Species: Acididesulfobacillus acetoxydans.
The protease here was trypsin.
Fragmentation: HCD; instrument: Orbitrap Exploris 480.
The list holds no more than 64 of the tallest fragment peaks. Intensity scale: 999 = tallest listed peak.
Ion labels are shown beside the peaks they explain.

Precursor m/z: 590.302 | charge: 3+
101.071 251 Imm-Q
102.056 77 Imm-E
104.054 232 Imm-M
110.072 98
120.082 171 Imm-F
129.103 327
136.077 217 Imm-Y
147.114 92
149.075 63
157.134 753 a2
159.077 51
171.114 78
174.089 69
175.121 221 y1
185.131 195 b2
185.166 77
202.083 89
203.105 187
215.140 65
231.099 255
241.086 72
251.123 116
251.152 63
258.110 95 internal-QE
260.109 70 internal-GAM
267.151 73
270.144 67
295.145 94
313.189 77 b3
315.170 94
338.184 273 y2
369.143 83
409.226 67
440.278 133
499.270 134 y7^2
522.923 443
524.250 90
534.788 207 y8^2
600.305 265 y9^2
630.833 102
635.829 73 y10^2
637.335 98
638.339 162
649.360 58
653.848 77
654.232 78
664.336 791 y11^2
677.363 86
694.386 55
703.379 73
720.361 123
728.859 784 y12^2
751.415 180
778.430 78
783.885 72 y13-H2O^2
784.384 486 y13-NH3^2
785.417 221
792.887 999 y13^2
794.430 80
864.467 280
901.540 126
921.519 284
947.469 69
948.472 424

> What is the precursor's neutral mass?
1767.884 Da [(m/z − 1.00728) × 3].

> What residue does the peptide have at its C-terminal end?
Arginine, symbol R.

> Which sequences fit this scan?
AIQEGAMAFLNREYR
Estimated probability: 99%

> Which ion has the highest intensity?
m/z 792.887 corresponds to y13^2, i.e. the last 13 residues (QEGAMAFLNREYR), charge 2+.